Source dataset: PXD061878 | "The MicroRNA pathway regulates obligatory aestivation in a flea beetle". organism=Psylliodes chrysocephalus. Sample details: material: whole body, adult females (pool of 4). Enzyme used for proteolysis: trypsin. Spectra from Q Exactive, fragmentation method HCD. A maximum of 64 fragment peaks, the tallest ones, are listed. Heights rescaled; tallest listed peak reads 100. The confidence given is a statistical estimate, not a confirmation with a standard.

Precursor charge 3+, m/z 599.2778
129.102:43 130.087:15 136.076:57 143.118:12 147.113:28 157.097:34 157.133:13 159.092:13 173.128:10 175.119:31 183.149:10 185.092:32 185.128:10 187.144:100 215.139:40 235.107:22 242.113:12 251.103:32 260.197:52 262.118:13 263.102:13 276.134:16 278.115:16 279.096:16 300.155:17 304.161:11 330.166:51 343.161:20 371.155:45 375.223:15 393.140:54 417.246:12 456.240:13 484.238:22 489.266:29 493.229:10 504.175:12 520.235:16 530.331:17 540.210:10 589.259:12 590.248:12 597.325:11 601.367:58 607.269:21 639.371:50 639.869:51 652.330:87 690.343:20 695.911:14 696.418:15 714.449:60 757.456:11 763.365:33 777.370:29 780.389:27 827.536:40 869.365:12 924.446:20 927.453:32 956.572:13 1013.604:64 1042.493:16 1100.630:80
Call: TLDYNFDFQYNDIK
Confidence in the match: almost certain, 99%
Other candidates: none found
Mods: none | Theoretical neutral mass: 1794.8101 Da | Cleavages seen: 11 of 13 | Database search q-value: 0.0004 | Neutral mass: 1794.812 Da | Order taken from the database: T1-L2, F6-D7
Fragment ions: 129.102 = y1-H2O, 130.087 = y1-NH3, 136.076 = Imm-Y, 147.113 = y1, 187.144 = a2, 215.139 = b2, 260.197 = y2, 330.166 = b3, 343.161 = internal NDI, 375.223 = y3, 393.140 = internal DYN, 489.266 = y4, 493.229 = b4, 540.210 = internal DYNF, 589.259 = b5-H2O, 590.248 = b5-NH3, 607.269 = b5, 652.330 = y5, 763.365 = y6-NH3, 780.389 = y6, 869.365 = b7, 927.453 = y7